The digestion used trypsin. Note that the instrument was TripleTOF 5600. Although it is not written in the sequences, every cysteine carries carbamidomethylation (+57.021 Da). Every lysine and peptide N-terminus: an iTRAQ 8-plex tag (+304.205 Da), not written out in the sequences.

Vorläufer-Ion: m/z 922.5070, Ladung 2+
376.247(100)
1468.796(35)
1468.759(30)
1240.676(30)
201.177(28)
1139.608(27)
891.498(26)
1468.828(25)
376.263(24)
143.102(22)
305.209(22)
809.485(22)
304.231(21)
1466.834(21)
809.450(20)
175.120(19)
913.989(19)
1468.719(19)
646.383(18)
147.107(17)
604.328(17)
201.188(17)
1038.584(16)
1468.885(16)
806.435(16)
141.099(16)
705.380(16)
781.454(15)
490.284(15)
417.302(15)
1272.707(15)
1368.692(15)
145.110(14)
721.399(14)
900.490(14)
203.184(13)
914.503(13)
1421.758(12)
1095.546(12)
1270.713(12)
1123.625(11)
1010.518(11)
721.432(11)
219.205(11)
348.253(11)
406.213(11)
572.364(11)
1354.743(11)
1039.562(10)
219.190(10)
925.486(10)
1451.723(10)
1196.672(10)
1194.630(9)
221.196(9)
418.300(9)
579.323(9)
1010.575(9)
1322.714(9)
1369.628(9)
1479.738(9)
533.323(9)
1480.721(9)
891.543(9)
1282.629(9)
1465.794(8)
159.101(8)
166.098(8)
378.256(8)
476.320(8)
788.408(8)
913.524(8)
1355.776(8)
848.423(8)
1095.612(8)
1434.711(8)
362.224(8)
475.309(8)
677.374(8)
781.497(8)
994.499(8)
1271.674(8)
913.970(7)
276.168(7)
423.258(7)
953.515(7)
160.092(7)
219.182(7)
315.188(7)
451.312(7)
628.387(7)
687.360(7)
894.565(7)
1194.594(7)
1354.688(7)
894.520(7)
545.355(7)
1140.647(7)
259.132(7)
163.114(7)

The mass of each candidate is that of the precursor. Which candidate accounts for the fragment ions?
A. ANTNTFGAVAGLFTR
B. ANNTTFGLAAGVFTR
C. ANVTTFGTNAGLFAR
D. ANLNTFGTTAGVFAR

Answer: B
Count the b and y ions that match: 14 for A, 21 for B, 5 for C and 7 for D.

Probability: 99%
Identified fragments: 175.12 -> y1, 276.17 -> y2, 348.25 -> a1, 376.25 -> b1, 406.21 -> y3-NH3, 490.28 -> b2, 579.32 -> y5, 604.33 -> b3, 687.36 -> b4-H2O, 705.38 -> b4, 721.40 -> y7, 788.41 -> b5-H2O, 806.44 -> b5, 891.50 -> y9, 913.99 -> parent-NH3++, 953.52 -> b6, 1010.52 -> b7, 1038.58 -> y10, 1095.61 -> a8, 1123.63 -> b8, 1139.61 -> y11, 1194.63 -> b9, 1240.68 -> y12, 1322.71 -> b11, 1354.69 -> y13, 1421.76 -> b12, 1451.72 -> y14-NH3, 1468.76 -> y14